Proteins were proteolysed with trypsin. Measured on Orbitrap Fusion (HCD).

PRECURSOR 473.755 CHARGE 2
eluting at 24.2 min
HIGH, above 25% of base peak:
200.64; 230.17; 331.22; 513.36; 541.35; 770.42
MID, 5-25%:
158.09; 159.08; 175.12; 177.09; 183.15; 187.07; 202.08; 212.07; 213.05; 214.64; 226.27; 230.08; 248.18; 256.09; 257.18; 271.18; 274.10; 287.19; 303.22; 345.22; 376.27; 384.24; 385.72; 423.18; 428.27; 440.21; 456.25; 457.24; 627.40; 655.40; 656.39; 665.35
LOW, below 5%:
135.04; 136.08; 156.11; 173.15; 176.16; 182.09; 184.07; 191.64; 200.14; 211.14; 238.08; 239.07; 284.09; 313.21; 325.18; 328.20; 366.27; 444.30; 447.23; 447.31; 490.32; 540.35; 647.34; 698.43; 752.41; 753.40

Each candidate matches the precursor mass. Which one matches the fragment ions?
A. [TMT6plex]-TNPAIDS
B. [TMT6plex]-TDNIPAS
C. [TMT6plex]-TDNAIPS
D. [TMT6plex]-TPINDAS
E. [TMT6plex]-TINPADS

Choice D, [TMT6plex]-TPINDAS. Matches (b and y ions) = 1 for A, 3 for B, 1 for C, 6 for D and 3 for E.

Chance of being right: 0.90
Assignments:
mz,ion
159.08,y2-H2O
177.09,y2
183.15,internal PI-CO
187.07,internal DA
202.08,internal ND-CO
211.14,internal PI
230.08,internal ND
230.17,whole tag
274.10,y3-H2O
303.22,a1
325.18,internal PIN
331.22,b1
428.27,b2
440.21,internal PIND
513.36,a3
541.35,b3
627.40,a4
655.40,b4
752.41,b5-H2O
753.40,b5-NH3
770.42,b5